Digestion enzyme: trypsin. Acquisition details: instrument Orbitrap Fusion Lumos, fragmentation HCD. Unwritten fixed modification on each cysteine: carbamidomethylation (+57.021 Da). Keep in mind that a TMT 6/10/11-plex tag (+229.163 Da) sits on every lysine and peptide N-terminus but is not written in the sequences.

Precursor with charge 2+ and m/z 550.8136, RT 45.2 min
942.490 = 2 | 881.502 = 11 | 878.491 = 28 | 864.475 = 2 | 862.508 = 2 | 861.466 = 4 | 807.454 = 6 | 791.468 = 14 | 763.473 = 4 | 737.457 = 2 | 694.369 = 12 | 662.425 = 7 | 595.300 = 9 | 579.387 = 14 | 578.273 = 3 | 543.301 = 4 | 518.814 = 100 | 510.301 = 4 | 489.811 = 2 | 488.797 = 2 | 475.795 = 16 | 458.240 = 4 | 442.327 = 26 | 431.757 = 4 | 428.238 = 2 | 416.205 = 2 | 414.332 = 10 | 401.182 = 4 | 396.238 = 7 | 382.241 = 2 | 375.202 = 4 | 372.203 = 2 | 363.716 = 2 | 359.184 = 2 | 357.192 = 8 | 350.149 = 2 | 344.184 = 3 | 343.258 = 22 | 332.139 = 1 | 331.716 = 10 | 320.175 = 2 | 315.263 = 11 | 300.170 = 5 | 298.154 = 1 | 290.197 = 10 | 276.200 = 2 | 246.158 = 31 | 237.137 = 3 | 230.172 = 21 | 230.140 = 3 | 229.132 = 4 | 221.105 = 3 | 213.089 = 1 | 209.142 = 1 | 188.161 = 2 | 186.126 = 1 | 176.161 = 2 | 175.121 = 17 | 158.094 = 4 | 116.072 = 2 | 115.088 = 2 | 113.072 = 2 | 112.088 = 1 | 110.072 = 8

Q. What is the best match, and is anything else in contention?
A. LVHM[Oxidation]EAR
Probability: 99%

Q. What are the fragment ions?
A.
110.072,imm H
112.088,imm R-NH3
158.094,y1-NH3
175.121,y1
229.132,y2-NH3
230.172,tag ion
246.158,y2
315.263,a1
343.258,b1
357.192,y3-H2O
363.716,b4 2+
375.202,y3
414.332,a2
428.238,b5 2+
442.327,b2
458.240,y4-CH4SO
518.814,precursor-CH4SO 2+
579.387,b3
595.300,y5-CH4SO
662.425,b4-CH4SO
694.369,y6-CH4SO
791.468,b5-CH4SO
862.508,b6-CH4SO